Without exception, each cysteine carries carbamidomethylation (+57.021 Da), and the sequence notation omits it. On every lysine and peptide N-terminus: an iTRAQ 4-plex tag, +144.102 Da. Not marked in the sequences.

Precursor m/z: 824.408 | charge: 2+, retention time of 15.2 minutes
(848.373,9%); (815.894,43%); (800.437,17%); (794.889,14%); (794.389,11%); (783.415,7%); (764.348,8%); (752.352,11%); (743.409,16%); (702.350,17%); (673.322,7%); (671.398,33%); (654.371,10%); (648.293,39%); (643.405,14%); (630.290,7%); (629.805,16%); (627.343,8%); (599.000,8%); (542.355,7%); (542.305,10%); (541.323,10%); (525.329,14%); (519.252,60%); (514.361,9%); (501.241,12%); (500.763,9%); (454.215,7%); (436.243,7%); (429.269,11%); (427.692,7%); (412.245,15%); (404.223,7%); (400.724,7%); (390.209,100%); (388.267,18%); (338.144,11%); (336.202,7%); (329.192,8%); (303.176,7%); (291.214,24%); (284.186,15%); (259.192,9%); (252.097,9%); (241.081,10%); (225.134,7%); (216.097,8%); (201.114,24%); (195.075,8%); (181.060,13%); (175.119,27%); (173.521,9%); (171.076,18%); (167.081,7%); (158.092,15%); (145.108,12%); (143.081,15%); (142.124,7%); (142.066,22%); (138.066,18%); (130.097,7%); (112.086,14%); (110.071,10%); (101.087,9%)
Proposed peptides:
1) RQLEEAEEESQR - very high
Modified residues: only the fixed ones; Theoretical neutral mass: 1646.7982 Da; Explained intensity: 55%; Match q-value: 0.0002; Protein match: Myosin-11 (MYH11, P35749); Position in protein: 1884-1895; Protein's organism: Homo sapiens
Interpreted peaks: 390.209 y3+; 519.252 y4+; 815.894 p-NH3++; 648.293 y5+; 671.398 b4+; 175.119 y1+; 800.437 b5+; 629.805 b9++; 412.245 b2-NH3+; 158.092 y1-NH3+; 112.086 immonium R-NH3; 525.329 b3-NH3+; 643.405 a4+; 501.241 y4-H2O+; 145.108 cleaved tag; 429.269 b2+; 654.371 b4-NH3+; 500.763 b7++; 848.373 y7+; 514.361 a3+; 216.097 SQ internal; 436.243 b6++; 630.290 y5-H2O+; 303.176 y2+; 783.415 b5-NH3+; 542.355 b3+; 673.322 b10++

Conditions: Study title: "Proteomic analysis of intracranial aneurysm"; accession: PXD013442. This sample is of Homo sapiens origin. Peptides were produced with trypsin as the protease. Fragmentation by HCD; spectra measured on LTQ Orbitrap.